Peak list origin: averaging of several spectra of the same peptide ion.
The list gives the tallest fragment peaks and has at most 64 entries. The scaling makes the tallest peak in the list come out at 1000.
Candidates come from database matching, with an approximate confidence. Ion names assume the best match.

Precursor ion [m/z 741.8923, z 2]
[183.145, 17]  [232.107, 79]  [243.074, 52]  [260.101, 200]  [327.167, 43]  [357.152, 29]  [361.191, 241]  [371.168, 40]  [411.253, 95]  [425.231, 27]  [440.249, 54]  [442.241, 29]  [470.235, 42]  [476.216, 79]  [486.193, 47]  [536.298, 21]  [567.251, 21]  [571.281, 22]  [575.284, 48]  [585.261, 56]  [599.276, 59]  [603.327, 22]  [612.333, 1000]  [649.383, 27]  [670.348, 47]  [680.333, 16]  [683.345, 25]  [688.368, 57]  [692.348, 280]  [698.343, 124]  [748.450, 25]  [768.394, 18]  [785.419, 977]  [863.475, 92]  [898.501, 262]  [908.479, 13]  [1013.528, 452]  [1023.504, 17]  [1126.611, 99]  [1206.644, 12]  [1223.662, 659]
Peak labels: y2 +WR (361.191), y3 +D (476.216), y4 +V (575.284), y5 +L (688.368), y6 +P (785.419), y7 +L (898.501), y8 +D (1013.528), y9 +I (1126.611), y10 +P (1223.662), y10^2 (612.333), y11^2 +C(+57.02) (692.348), b2 +VC(+57.02) (260.101), b3 +P (357.152), b4 +I (470.235), b5 +D (585.261), b6 +L (698.343), b8 +PL (908.479), y6-NH3 (768.394), y10-NH3 (1206.644), y10-H2O^2 (603.327), y11-H2O^2 (683.345), b5-H2O (567.251), b6-H2O (680.333), a2 (232.107), a4 (442.241), a6 (670.348), C(+57.02)PI internal (371.168), PLVD internal (425.231), C(+57.02)PID internal (486.193), PIDLP internal (536.298), PIDLPL internal (649.383)
Best hit: VC(+57.02)PIDLPLVDWR (firm, 99%)
Elemental formula: C68H107N17O18S
Monoisotopic mass: 1481.7701 Da
Matched intensity: 91%
Bonds covered: 10 of 11
Protein: NAD(P)H-quinone oxidoreductase subunit I, chloroplastic (ndhI, P46722)
Position in protein: 73-84
Organism: Zea mays
Stretches of unproven order: W11-R12

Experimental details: Taxon: Zea mays. Peptide fragmentation: CID.